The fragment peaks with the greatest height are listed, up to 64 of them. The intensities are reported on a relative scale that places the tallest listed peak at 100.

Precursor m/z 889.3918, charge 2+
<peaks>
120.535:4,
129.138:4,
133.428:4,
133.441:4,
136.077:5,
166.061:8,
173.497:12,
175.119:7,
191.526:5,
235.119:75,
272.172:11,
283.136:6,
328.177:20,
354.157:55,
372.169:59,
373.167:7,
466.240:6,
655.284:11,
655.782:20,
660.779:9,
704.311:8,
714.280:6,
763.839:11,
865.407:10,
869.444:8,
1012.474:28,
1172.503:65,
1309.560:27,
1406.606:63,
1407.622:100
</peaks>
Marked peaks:
* 136.077 = immonium Y
* 175.119 = y1+
* 235.119 = internal HP
* 354.157 = b3-H2O+
* 372.169 = b3+
* 655.284 = y10++
* 763.839 = y12-NH3++
* 865.407 = y7+
* 1012.474 = y8+
* 1172.503 = y9+
* 1309.560 = y10+
* 1406.606 = y11+
Suggested sequence: AYHPHC[Carbamidomethyl]FTC[Carbamidomethyl]VVC[Carbamidomethyl]AR 90%
Modifications: carbamidomethylation on C6, carbamidomethylation on C9 and carbamidomethylation on C12
Formula: C76H112N24O20S3
Protein match: Zyxin (ZYX, Q15942)
Position in protein: 462-475
Taxon: Homo sapiens
Measured neutral mass: 1776.769 Da

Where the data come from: The sample was taken from Homo sapiens. Recorded for this sample: strain: HCA2-hTert; material: primary fibroblasts; genotype: ATG5 knockout; treatment: heavy SILAC labeling (13C6 Arg, 13C6 Lys); time: 2 days of labeling; medium: SILAC MEM with 15% dialyzed FBS; setting: confluent quiescent culture. Peptides were generated by digestion with trypsin. Fragmented using HCD.